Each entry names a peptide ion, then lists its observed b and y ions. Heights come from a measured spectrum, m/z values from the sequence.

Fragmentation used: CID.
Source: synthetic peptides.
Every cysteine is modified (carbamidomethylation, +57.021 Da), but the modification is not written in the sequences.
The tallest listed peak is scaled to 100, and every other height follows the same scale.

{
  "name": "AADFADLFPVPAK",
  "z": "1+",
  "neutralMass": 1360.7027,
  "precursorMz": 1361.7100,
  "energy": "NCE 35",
  "data": {"476.214": [3, "b5"],"511.324": [86, "y5"],"591.241": [8, "b6"],"658.392": [42, "y6"],"704.325": [32, "b7"],"771.476": [63, "y7"],"851.393": [56, "b8"],"886.503": [16, "y8"],"948.446": [13, "b9"],"957.540": [4, "y9"],"1047.515": [24, "b10"],"1104.609": [100, "y10"],"1215.604": [10, "b12"],"1219.636": [20, "y11"],"1290.673": [3, "y12"]}
}

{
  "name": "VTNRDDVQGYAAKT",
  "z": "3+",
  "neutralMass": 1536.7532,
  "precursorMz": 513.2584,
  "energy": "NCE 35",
  "data": {"369.693": [21, "y7 2+"],"390.235": [21, "y4"],"400.698": [29, "b7 2+"],"464.728": [79, "b8 2+"],"493.239": [36, "b9 2+"],"553.298": [14, "y5"],"574.770": [14, "b10 2+"],"610.320": [100, "y6"],"645.807": [29, "b12 2+"],"669.326": [50, "y12 2+"],"701.321": [21, "b6"],"709.855": [43, "b13 2+"],"719.850": [7, "y13 2+"],"738.378": [21, "y7"],"800.390": [29, "b7"]}
}

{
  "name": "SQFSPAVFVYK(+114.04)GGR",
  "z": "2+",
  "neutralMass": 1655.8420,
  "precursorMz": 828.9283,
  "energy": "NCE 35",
  "data": {"289.162": [10, "y3"],"363.166": [6, "b3"],"450.198": [12, "b4"],"520.288": [2, "y8 2+"],"531.300": [18, "y4"],"547.251": [1, "b5"],"555.806": [3, "y9 2+"],"604.333": [28, "y10 2+"],"618.288": [5, "b6"],"647.849": [17, "y11 2+"],"684.851": [4, "b11 2+"],"694.363": [42, "y5"],"713.362": [5, "b12 2+"],"717.357": [20, "b7"],"721.383": [27, "y12 2+"],"741.872": [3, "b13 2+"],"785.412": [26, "y13 2+"],"793.432": [30, "y6"],"864.425": [5, "b8"],"940.500": [91, "y7"],"963.493": [14, "b9"],"1039.568": [19, "y8"],"1110.605": [7, "y9"],"1126.557": [8, "b10"],"1207.658": [100, "y10"],"1294.690": [24, "y11"],"1368.695": [11, "b11"],"1441.759": [13, "y12"],"1482.738": [4, "b13"]}
}